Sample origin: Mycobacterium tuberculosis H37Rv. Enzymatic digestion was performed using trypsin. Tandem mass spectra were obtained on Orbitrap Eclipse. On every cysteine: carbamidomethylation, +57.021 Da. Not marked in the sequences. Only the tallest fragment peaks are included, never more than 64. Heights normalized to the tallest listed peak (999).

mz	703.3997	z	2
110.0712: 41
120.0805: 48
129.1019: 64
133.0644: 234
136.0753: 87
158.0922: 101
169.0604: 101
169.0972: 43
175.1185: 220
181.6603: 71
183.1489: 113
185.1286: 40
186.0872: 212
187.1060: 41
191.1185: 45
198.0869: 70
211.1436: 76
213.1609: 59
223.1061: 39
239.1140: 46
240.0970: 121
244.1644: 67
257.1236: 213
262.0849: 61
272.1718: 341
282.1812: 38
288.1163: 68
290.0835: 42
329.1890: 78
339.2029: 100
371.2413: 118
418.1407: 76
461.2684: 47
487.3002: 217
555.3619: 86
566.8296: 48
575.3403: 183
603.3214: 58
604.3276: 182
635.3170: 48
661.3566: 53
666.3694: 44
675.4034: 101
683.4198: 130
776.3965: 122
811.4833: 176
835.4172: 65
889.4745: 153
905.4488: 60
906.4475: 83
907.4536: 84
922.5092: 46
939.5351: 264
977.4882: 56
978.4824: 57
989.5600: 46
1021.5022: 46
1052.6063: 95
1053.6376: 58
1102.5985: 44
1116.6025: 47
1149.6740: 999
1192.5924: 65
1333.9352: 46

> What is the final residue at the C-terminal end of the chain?
Arginine [R].

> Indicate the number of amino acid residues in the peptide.
Number of residues: 13.

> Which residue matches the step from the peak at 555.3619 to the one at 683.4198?
That is a gap of 128.0579, so it matches glutamine (Q) (residue mass 128.0586).

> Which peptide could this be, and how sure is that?
NAAPLQQQALVPR, probability 99%

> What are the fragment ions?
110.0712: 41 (unknown)
120.0805: 48 (unknown)
129.1019: 64 (unknown)
133.0644: 234 (unknown)
136.0753: 87 (unknown)
158.0922: 101 (a2)
169.0604: 101 (b2-NH3)
169.0972: 43 (internal AP)
175.1185: 220 (y1)
181.6603: 71 (unknown)
183.1489: 113 (internal PL-CO)
185.1286: 40 (internal AL)
186.0872: 212 (b2)
187.1060: 41 (unknown)
191.1185: 45 (unknown)
198.0869: 70 (unknown)
211.1436: 76 (internal PL)
213.1609: 59 (internal LV)
223.1061: 39 (unknown)
239.1140: 46 (b3-H2O)
240.0970: 121 (b3-NH3)
244.1644: 67 (unknown)
257.1236: 213 (b3)
262.0849: 61 (unknown)
272.1718: 341 (y2)
282.1812: 38 (internal APL)
288.1163: 68 (unknown)
290.0835: 42 (unknown)
329.1890: 78 (unknown)
339.2029: 100 (internal PLQ)
371.2413: 118 (y3)
418.1407: 76 (unknown)
461.2684: 47 (unknown)
487.3002: 217 (unknown)
555.3619: 86 (y5)
566.8296: 48 (y10-NH3(2+))
575.3403: 183 (y10(2+))
603.3214: 58 (unknown)
604.3276: 182 (unknown)
635.3170: 48 (unknown)
661.3566: 53 (unknown)
666.3694: 44 (unknown)
675.4034: 101 (unknown)
683.4198: 130 (y6)
776.3965: 122 (unknown)
811.4833: 176 (y7)
835.4172: 65 (unknown)
889.4745: 153 (unknown)
905.4488: 60 (b9-NH3)
906.4475: 83 (unknown)
907.4536: 84 (unknown)
922.5092: 46 (y8-NH3)
939.5351: 264 (y8)
977.4882: 56 (unknown)
978.4824: 57 (unknown)
989.5600: 46 (unknown)
1021.5022: 46 (unknown)
1052.6063: 95 (unknown)
1053.6376: 58 (unknown)
1102.5985: 44 (unknown)
1116.6025: 47 (unknown)
1149.6740: 999 (y10)
1192.5924: 65 (unknown)
1333.9352: 46 (unknown)

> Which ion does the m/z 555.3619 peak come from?
m/z 555.3619 corresponds to y5, i.e. the last 5 residues (ALVPR), charge 1+.

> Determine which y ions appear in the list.
y1, y2, y3, y5, y6, y7, y8 and y10.

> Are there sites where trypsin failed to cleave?
No, none.

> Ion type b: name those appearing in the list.
b2 and b3.